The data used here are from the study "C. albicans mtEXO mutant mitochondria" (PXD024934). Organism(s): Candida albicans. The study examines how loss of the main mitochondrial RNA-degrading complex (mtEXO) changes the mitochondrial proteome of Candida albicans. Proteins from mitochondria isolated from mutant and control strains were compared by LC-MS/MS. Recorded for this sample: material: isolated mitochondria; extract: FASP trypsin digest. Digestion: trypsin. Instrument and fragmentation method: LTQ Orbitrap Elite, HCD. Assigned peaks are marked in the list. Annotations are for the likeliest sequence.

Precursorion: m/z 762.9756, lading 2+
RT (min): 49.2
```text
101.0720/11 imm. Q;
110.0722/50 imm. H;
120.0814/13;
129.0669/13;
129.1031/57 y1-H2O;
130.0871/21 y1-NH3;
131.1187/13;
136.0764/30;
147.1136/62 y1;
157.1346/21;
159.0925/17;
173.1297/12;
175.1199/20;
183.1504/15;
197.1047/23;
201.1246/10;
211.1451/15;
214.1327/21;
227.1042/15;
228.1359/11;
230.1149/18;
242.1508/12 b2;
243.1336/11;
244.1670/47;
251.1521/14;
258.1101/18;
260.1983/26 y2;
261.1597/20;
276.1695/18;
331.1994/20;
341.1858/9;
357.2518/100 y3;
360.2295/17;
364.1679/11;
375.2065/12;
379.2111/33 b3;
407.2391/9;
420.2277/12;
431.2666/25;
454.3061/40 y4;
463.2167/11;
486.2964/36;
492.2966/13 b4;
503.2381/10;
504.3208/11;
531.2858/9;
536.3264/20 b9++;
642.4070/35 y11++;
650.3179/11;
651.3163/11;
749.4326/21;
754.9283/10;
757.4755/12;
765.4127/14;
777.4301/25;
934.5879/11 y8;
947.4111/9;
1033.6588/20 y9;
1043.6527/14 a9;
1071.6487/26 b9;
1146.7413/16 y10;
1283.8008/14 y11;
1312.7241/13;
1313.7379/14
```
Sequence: LQHLVNRPLPPIK
Match confidence: very high
Modifications: none
Elemental formula: C71H121N21O16
Monoisotopic mass: 1523.9300 Da
Share of listed intensity explained: 44%
Cleavages seen: 8 of 12
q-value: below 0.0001
Protein match: non-specific serine/threonine protein kinase (FOB64_000203, A0A8H6C375)
Location: 418-430
Organism: Candida albicans
Order not fixed by the main ion series: L1-Q2, N6-L9